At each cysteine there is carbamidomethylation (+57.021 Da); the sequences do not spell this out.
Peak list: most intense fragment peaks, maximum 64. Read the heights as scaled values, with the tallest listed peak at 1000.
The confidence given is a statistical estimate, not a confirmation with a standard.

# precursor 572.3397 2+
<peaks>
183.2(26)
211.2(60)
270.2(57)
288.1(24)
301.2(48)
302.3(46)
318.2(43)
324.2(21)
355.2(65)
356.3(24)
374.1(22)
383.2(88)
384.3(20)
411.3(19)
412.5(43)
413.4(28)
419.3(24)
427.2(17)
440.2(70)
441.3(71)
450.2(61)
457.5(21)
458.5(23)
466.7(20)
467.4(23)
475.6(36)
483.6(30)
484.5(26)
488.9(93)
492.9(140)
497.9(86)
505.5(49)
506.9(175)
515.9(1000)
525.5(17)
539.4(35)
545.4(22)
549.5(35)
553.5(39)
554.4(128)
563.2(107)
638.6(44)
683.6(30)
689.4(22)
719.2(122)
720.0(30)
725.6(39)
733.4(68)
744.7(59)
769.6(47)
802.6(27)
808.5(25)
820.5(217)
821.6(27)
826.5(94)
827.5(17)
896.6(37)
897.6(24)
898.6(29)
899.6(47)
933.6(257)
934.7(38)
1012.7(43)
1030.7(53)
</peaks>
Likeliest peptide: LPLSKVSTWL (prob. 99%)
Modified residues: none | Elemental formula: C55H90N12O14 | Monoisotopic mass: 1142.6699 Da | Explained intensity: 59% | Bonds covered: 8 of 9 | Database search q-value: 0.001 | Source protein: Putative NAD(P)H nitroreductase YodC (yodC, P81102) | Measured neutral mass: 1142.665 Da | Order taken from the database: W9-L10
Annotated peaks:
y9^2	515.9
y8	933.6
y7	820.5
b9^2 or y9-H2O^2	506.9
precursor-H2O^2	563.2
b8	826.5
a4	383.2
b9-H2O^2	497.9
y6	733.4
b2	211.2
y9	1030.7
b6	638.6
y2	318.2
b7	725.6
y8 isotope	934.7
b5	539.4
y7 isotope	821.6
a2	183.2
b8-H2O	808.5
y3	419.3
b3	324.2
b4	411.3
b8 isotope	827.5

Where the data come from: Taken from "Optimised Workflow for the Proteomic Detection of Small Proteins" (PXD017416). In terms of species, the sample is from Bacillus subtilis subsp. subtilis str. 168. The digest was prepared with trypsin. The fragmentation method was CID. Fragment tolerance: 0.5 m/z.